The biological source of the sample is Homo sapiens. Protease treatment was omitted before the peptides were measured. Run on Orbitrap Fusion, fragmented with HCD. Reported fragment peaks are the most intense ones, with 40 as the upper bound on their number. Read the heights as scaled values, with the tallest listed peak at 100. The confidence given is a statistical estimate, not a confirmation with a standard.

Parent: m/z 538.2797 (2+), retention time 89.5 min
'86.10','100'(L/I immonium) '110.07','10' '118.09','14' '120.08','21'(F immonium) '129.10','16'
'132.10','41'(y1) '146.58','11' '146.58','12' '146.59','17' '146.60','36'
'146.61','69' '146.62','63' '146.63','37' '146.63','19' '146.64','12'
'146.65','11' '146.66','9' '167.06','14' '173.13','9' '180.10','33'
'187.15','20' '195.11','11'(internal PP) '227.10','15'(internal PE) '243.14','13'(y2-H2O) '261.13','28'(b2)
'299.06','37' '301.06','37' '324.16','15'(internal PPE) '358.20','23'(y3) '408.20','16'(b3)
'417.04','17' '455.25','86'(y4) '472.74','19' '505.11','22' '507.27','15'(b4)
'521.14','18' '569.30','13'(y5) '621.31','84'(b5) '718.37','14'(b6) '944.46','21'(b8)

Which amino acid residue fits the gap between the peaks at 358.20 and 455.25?
Gap 97.05: proline (P), residue mass 97.05.

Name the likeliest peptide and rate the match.
LM(ox)FVNPPEL
Certainty: firm

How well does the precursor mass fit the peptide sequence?
The calculated m/z equals 538.2783; accordingly, the error equals +2.7 ppm.